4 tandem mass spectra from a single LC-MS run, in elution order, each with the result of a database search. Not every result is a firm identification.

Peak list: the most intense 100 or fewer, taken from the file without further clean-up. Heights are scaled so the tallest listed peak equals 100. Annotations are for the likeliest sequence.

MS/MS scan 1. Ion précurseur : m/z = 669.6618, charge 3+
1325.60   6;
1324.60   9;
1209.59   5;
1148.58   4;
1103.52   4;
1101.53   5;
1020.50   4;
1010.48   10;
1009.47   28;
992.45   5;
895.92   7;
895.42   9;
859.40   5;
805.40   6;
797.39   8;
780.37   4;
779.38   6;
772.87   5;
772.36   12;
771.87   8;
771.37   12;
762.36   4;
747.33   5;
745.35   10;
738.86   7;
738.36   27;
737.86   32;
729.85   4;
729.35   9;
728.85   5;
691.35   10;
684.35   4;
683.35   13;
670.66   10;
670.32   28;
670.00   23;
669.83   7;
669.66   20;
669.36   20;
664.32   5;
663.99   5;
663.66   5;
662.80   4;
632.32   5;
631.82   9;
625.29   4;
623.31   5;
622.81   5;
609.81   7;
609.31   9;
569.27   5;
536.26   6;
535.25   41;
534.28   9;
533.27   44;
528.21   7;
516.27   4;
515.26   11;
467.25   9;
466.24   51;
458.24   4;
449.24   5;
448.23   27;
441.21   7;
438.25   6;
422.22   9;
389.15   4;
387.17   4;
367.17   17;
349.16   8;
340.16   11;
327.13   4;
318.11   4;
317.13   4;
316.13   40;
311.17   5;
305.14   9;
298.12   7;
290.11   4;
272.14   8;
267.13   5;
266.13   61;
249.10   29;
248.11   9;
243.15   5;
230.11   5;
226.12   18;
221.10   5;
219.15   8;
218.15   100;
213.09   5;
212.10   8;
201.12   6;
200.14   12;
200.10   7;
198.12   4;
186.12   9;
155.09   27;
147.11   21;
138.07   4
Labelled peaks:
147.11	y_1
186.12	GK internal
198.12	PQ-CO internal
200.14	y_2-H2O
201.12	y_2-NH3
212.10	NP internal
213.09	PD internal
218.15	y_2
219.15	y_2 isotope
226.12	PQ internal
230.11	QT internal
243.15	KN internal
248.11	b_2-H2O
249.10	b_2-NH3
266.13	b_2
267.13	b_2 isotope
290.11	W(diox)A internal
316.13	PW(diox) internal
317.13	PW(diox) internal isotope
327.13	NPD internal
340.16	PQN internal
349.16	b_3-H2O
367.17	b_3
387.17	PW(diox)A internal
438.25	a_4
441.21	PQNT internal
448.23	b_4-H2O
449.24	b_4-H2O isotope
466.24	b_4
467.25	b_4 isotope
515.26	y_4-H2O
516.27	y_4-H2O isotope
528.21	PDPW(diox) internal
533.27	y_4
534.28	y_4 isotope
622.81	b_12-H2O++
623.31	b_12-H2O++ isotope
631.82	b_12++
632.32	b_12++ isotope
663.66	precursor-H2O+++
663.99	precursor-H2O+++ isotope
664.32	precursor-H2O+++ 2nd isotope
669.66	precursor+++
670.00	precursor+++ isotope
691.35	b_6
728.85	b_14-H2O++
729.35	b_14-NH3++
729.85	b_14-NH3++ isotope
737.86	b_14++
738.36	b_14++ isotope
738.86	b_14++ 2nd isotope
745.35	y_6
762.36	y_14-H2O++
771.37	y_14++
771.87	y_14++ isotope
805.40	b_7
859.40	y_7
895.42	b_16++
895.92	b_16++ isotope
1020.50	b_10
1101.53	y_10
1148.58	b_11
Best candidate: HQTVPQNTGGKNPDPW(diox)AK (confidence 0.90)
Elemental formula: C86H131N27O29
From protein: Serotransferrin (TF, P02787)
Residues: 554-571
Organism: Homo sapiens

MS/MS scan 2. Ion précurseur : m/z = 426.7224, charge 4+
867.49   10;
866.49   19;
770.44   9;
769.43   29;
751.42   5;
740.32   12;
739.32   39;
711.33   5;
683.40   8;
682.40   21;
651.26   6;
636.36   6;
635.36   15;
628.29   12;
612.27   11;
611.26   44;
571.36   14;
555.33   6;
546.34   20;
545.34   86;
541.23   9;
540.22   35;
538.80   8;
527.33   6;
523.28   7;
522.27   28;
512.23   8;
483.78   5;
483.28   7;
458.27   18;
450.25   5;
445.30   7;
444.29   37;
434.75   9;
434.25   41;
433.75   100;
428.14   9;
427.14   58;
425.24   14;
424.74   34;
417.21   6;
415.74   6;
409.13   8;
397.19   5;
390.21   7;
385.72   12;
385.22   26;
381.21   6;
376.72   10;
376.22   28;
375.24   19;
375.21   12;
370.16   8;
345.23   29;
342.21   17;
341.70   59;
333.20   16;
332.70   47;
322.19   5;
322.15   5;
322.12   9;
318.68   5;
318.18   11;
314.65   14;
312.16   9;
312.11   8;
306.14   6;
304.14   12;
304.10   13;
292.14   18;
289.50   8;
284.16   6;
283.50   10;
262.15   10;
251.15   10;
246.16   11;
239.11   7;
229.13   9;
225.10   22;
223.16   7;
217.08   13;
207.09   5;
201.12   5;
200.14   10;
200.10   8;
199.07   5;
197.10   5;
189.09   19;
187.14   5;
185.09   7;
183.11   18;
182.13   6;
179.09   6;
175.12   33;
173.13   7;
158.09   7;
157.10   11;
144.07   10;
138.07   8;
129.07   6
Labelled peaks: no ion series assigned
Best candidate: none found

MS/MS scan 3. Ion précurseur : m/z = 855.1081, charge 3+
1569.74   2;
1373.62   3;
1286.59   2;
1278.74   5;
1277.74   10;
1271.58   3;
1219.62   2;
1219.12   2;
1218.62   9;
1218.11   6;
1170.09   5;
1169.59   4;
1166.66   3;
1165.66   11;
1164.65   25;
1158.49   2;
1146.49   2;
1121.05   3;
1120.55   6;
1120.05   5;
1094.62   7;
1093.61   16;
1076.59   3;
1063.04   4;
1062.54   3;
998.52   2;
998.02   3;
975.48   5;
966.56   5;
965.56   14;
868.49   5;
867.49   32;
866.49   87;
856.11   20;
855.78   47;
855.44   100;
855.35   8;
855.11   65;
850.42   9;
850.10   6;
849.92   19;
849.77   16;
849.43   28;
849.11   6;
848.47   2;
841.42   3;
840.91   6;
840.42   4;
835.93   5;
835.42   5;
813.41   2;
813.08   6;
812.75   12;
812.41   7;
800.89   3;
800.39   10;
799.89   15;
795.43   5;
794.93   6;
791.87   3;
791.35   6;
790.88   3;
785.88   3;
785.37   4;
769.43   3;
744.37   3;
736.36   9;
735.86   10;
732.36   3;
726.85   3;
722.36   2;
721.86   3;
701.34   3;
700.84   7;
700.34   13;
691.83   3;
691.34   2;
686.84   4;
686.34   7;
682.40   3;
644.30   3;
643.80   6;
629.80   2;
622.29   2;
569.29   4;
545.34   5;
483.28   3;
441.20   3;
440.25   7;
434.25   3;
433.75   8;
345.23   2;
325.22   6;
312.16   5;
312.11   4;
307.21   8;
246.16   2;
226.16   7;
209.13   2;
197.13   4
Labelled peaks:
197.13	PV internal
209.13	b_2-NH3
226.16	b_2
246.16	y_2
307.21	b_3-H2O
312.11	C(pam)H internal
312.16	PVD internal
325.22	b_3
345.23	y_3
433.75	y_8++
434.25	y_8++ isotope
440.25	b_4
441.20	PVDE internal
483.28	y_9++
545.34	y_5
569.29	b_5
643.80	b_10++
644.30	b_10++ isotope
682.40	y_6
691.34	b_11-H2O++
691.83	b_11-NH3++
700.34	b_11++
700.84	b_11++ isotope
701.34	b_11++ 2nd isotope
726.85	b_12-H2O++
732.36	b_6
735.86	b_12++
736.36	b_12++ isotope
769.43	y_7
790.88	b_13-H2O++
794.93	y_14++
795.43	y_14++ isotope
799.89	b_13++
800.39	b_13++ isotope
800.89	b_13++ 2nd isotope
812.41	y_21+++
812.75	y_21+++ isotope
813.08	y_21+++ 2nd isotope
813.41	y_21+++ 3rd isotope
840.42	b_14-H2O++
840.91	b_14-NH3++
841.42	b_14-NH3++ isotope
848.47	y_8-H2O
849.11	precursor-H2O+++
849.43	b_14++
849.92	b_14++ isotope
850.42	b_14++ 2nd isotope
855.11	precursor+++
855.44	precursor+++ isotope
855.78	precursor+++ 2nd isotope
856.11	precursor+++ 3rd isotope
866.49	y_8
867.49	y_8 isotope
868.49	y_8 2nd isotope
965.56	y_9
966.56	y_9 isotope
975.48	b_8
998.02	y_17++
998.52	y_17++ isotope
1062.54	y_18++
1063.04	y_18++ isotope
1076.59	y_10-NH3
1093.61	y_10
1094.62	y_10 isotope
1120.05	y_19++
1120.55	y_19++ isotope
1121.05	y_19++ 2nd isotope
1164.65	y_11
1165.66	y_11 isotope
1166.66	y_11 2nd isotope
1169.59	y_20++
1170.09	y_20++ isotope
1218.11	y_21++
1218.62	y_21++ isotope
1219.12	y_21++ 2nd isotope
1219.62	y_21++ 3rd isotope
1277.74	y_12
1278.74	y_12 isotope
1286.59	b_10
Best candidate: KPVDEYKDC(pam)HLAQVPSHTVVAR (confidence 0.90)
Elemental formula: C112H179N33O34S
From protein: Serotransferrin (TF, P02787)
Residues: 252-273
Organism: Homo sapiens

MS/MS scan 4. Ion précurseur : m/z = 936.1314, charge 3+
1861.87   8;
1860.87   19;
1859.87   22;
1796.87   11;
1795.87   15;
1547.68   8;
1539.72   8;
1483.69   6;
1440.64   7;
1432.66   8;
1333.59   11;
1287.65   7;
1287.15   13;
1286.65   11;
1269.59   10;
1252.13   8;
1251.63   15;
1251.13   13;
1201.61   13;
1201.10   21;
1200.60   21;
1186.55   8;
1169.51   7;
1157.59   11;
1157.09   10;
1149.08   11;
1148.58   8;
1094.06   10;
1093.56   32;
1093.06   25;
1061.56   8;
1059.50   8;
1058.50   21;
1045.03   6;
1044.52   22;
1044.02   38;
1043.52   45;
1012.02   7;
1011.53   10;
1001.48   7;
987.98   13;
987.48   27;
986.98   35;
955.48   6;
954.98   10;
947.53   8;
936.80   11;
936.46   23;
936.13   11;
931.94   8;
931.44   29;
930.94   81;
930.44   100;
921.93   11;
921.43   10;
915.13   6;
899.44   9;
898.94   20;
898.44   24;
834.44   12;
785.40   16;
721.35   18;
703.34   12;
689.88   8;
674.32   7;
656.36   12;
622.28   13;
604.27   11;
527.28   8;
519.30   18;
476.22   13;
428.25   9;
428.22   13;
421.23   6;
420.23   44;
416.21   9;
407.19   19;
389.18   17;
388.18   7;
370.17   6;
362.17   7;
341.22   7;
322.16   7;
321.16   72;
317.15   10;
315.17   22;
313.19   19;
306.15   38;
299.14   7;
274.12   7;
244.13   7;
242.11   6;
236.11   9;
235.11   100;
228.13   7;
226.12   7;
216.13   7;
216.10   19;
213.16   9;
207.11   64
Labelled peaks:
207.11	a_2
213.16	VL internal
216.10	SQ internal
216.13	SK internal
228.13	QV internal
235.11	b_2
236.11	b_2 isotope
244.13	KD internal
274.12	VC(pam) internal
299.14	TSQ-H2O internal
306.15	b_3
313.19	PSK internal
315.17	SQV internal
317.15	TSQ internal
321.16	y_2
322.16	y_2 isotope
341.22	QVL internal
388.18	ATSQ internal
389.18	b_4-H2O
407.19	b_4
416.21	TSQV internal
420.23	y_3
421.23	y_3 isotope
428.22	PSKD internal
428.25	SQVL internal
476.22	b_5-H2O
519.30	y_4
527.28	PSKDV internal
604.27	b_6-H2O
622.28	b_6
656.36	y_5
674.32	PSKDVM(ox) internal
703.34	b_7-H2O
721.35	b_7
785.40	y_6
834.44	b_8
898.44	y_16-CH4SO++
898.94	y_16-CH4SO++ isotope
899.44	y_16-CH4SO++ 2nd isotope
921.43	y_16-H2O++
921.93	y_16-H2O++ isotope
930.44	y_16++
930.94	y_16++ isotope
931.44	y_16++ 2nd isotope
931.94	y_16++ 3rd isotope
936.13	precursor+++
936.46	precursor+++ isotope
936.80	precursor+++ 2nd isotope
947.53	b_9
954.98	y_17-CH4SO++
955.48	y_17-CH4SO++ isotope
986.98	y_17++
987.48	y_17++ isotope
987.98	y_17++ 2nd isotope
1001.48	y_8
1011.53	y_18-CH4SO++
1012.02	y_18-CH4SO++ isotope
1043.52	y_18++
1044.02	y_18++ isotope
1044.52	y_18++ 2nd isotope
1045.03	y_18++ 3rd isotope
1058.50	y_9
1059.50	y_9 isotope
1093.06	y_19++
1093.56	y_19++ isotope
1094.06	y_19++ 2nd isotope
1148.58	y_20-NH3++
1149.08	y_20-NH3++ isotope
1157.09	y_20++
1157.59	y_20++ isotope
1186.55	y_10
1200.60	y_21++
1201.10	y_21++ isotope
1201.61	y_21++ 2nd isotope
1251.13	y_22++
1251.63	y_22++ isotope
1252.13	y_22++ 2nd isotope
1269.59	y_11-CH4SO
1286.65	y_23++
1287.15	y_23++ isotope
1287.65	y_23++ 2nd isotope
1333.59	y_11
1432.66	y_12
1483.69	y_13-CH4SO
1547.68	y_13
1795.87	y_16-CH4SO
1796.87	y_16-CH4SO isotope
1859.87	y_16
1860.87	y_16 isotope
1861.87	y_16 2nd isotope
Best candidate: YAATSQVLLPSKDVM(ox)QGTDEHVVC(pam)K (confidence 0.75); another sequence or form (confidence 0.25)

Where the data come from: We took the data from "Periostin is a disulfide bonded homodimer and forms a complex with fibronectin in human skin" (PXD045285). Organism(s): Homo sapiens. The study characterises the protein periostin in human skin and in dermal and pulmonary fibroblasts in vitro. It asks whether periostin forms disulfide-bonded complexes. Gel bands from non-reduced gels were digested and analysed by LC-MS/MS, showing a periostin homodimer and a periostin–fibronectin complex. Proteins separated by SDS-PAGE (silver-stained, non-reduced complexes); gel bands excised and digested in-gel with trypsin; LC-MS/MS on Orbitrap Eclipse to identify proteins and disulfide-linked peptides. Sample conditions: material: pulmonary fibroblasts; fraction: gel band 7; extract: silver-stained gel band, in-gel tryptic digest. Peptides were produced with trypsin as the protease. The measurements used Orbitrap Eclipse as the mass spectrometer and HCD for fragmentation.